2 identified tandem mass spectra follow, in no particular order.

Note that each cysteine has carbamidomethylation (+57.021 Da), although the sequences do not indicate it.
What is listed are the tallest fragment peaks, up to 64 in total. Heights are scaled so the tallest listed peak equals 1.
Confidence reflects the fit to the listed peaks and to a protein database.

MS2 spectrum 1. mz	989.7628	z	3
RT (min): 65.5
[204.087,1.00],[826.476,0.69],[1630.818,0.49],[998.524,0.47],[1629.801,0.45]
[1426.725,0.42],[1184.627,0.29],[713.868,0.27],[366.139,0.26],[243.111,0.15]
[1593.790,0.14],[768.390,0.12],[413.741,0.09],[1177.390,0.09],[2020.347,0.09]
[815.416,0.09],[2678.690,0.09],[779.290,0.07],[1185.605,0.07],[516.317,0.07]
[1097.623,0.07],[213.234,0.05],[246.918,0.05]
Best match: N(+1540.53)QSVGDPNVDLIR
Assignment confidence: 0.90
Not ruled out: -
Chemical formula: C117H195N21O67
Error: +5.7 ppm
Matched intensity: 85%
Protein's organism: Mus musculus
Order not shown by the fragments: N1-Q2, S3-V4, G5-D6, P7-V9, D10-R13
Fragment assignments:
[204.087,1.00] (HexNAc oxonium),[826.476,0.69] (y7),[1630.818,0.49] (Y1 13C),[998.524,0.47] (y9),[1629.801,0.45] (Y1)
[1426.725,0.42] (Y0),[1184.627,0.29] (y11),[713.868,0.27] (Y0^2),[366.139,0.26] (HexHexNAc oxonium),[243.111,0.15] (b2)
[1593.790,0.14] (unknown),[768.390,0.12] (unknown),[413.741,0.09] (y7^2),[1177.390,0.09] (unknown),[2020.347,0.09] (unknown)
[815.416,0.09] (Y1^2),[2678.690,0.09] (unknown),[779.290,0.07] (unknown),[1185.605,0.07] (unknown),[516.317,0.07] (y4)
[1097.623,0.07] (unknown),[213.234,0.05] (unknown),[246.918,0.05] (unknown)

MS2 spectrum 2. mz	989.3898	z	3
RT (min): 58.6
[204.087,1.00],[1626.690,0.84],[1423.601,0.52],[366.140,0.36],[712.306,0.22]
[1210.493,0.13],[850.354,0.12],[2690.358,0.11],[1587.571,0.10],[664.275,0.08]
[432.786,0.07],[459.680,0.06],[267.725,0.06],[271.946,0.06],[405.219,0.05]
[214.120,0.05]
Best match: N(+1540.53)VSCLWCNENK with an M+2 precursor
Assignment confidence: 0.90
Not ruled out: -
Chemical formula: C116H186N20O65S2
Matched intensity: 87%
Protein's organism: Mus musculus
Order not shown by the fragments: N1-V2, S3-L5, C7-K11
Fragment assignments:
[204.087,1.00] (HexNAc oxonium),[1626.690,0.84] (Y1),[1423.601,0.52] (Y0),[366.140,0.36] (HexHexNAc oxonium),[712.306,0.22] (Y0^2)
[1210.493,0.13] (y9),[850.354,0.12] (y6),[2690.358,0.11] (unknown),[1587.571,0.10] (unknown),[664.275,0.08] (y5)
[432.786,0.07] (unknown),[459.680,0.06] (unknown),[267.725,0.06] (unknown),[271.946,0.06] (unknown),[405.219,0.05] (unknown)
[214.120,0.05] (b2)

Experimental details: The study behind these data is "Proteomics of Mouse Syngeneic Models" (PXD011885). Sample species: Mus musculus. Digestion: trypsin. Spectra were recorded on Q Exactive using HCD fragmentation.